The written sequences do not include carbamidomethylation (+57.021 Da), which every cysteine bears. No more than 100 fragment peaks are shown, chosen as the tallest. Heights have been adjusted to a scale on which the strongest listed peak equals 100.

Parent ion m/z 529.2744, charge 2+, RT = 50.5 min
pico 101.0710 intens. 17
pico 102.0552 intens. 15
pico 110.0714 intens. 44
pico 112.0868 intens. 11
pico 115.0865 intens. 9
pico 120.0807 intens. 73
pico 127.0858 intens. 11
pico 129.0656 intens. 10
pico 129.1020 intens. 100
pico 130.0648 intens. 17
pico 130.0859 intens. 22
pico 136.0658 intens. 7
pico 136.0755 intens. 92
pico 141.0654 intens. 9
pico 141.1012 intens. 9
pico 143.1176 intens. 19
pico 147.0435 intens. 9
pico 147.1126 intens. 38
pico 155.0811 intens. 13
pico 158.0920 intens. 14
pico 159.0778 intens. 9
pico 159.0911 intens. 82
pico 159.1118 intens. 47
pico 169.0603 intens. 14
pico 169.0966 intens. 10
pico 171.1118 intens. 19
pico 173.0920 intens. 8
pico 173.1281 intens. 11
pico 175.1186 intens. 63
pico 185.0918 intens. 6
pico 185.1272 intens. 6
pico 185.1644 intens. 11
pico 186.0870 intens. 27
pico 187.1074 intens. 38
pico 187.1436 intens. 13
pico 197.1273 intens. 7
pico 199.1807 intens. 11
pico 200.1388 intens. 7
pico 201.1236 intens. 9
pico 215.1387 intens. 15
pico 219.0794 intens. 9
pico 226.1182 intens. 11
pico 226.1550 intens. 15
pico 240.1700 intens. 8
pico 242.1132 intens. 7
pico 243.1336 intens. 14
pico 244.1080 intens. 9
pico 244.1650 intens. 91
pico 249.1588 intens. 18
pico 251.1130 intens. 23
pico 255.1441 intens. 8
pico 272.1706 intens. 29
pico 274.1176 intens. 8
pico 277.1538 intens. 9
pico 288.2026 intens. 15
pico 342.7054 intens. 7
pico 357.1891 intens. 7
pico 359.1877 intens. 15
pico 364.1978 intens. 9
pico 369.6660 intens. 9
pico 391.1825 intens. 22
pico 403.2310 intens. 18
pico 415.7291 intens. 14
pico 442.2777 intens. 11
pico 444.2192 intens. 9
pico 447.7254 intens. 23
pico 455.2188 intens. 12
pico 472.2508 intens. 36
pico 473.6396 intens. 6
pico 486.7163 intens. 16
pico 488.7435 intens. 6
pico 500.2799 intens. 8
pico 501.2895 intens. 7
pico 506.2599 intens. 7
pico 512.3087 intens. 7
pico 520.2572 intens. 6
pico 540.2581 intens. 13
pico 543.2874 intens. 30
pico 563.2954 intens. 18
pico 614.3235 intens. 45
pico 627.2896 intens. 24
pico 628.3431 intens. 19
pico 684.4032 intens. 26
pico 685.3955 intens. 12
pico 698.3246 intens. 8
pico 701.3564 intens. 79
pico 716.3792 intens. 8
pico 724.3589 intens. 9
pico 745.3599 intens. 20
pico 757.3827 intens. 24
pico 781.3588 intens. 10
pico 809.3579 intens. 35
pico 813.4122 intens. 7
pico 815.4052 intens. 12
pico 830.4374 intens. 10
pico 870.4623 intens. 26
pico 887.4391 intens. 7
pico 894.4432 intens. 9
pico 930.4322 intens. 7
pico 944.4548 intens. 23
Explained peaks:
175.12: y1+ +R
472.25: y4+ +PAE
543.29: y5+ +A
614.32: y6+ +A
701.36: y7+ +S
887.44: y8+ +W
944.45: y9+ +G
171.11: b2+ +LG
357.19: b3+ +W
444.22: b4+ +S
158.09: y1-NH3+
455.22: y4-NH3+
143.12: a2+
102.06: Imm-E
112.09: Imm-R-NH3
159.09: Imm-W
Peptide call: LGWSAAPAER
Confidence: 99%
Share of listed intensity explained: 24%; Cleavages seen: 7 of 9; Protein match: serine O-acetyltransferase (Mp_5g23610, A0AAF6BLJ0); Organism: Marchantia polymorpha; Precursor neutral mass: 1056.534 Da; Residues whose order the peaks leave open: P7-E9

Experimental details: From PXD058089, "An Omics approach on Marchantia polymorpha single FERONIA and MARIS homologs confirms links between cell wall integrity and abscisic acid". The sample under study is from Marchantia polymorpha. Recorded for this sample: run type: fraction series; material: thallus with rhizoids; pooled conditions: Tak-1, Tak-2, Mpfer-1, Mpmri-1; extract: strong cation exchange fractionation; fraction: SCX fraction 8. The digesting enzyme was trypsin. Recorded with HCD fragmentation (instrument: Q Exactive Plus).